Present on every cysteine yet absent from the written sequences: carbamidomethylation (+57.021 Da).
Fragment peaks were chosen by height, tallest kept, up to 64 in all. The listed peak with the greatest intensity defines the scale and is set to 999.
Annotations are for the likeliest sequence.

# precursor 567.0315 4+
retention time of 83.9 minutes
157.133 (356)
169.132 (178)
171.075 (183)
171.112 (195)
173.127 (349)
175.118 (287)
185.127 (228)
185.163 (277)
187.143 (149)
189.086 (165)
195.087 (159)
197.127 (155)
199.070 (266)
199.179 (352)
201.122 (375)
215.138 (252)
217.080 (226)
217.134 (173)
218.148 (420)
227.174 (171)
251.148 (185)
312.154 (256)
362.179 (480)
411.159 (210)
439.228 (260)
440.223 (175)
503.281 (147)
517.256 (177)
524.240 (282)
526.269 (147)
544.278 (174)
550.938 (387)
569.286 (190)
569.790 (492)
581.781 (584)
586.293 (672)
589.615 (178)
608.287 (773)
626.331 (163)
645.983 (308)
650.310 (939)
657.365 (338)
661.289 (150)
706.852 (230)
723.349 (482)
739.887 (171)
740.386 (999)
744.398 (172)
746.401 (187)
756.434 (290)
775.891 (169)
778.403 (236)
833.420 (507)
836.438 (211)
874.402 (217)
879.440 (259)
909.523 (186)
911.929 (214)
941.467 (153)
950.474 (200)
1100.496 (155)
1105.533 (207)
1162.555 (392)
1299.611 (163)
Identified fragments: 171.112 int LG, 173.127 int SL-CO, 175.118 y1, 189.086 a2, 195.087 int HG, 199.070 b2-H2O, 199.179 int LL-CO, 201.122 int SL, 217.080 b2, 227.174 int LL, 251.148 int HI, 312.154 b3-H2O, 362.179 y5²⁺, 411.159 int GDTH, 439.228 y3, 440.223 y7²⁺, 517.256 y13³⁺, 550.938 y14³⁺, 581.781 y10²⁺, 586.293 y4, 608.287 y16³⁺, 645.983 y17³⁺, 650.310 y11²⁺, 706.852 y12²⁺, 723.349 y5, 879.440 y7, 911.929 y16²⁺, 1105.533 y9, 1162.555 y10, 1299.611 y11
Peptide call: ESLLGDTHIHGPEGVHFYTR
Confidence: 99%
Not ruled out: -
PTMs: none; Formula: C101H149N29O31; Theoretical neutral mass: 2264.0974 Da

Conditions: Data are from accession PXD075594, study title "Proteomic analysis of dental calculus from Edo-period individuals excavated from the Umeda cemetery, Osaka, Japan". Sample details: organism: Homo sapiens; material: dental calculus (archaeological). Digestion enzyme: trypsin. MS instrument: Q Exactive Plus | fragmentation: HCD.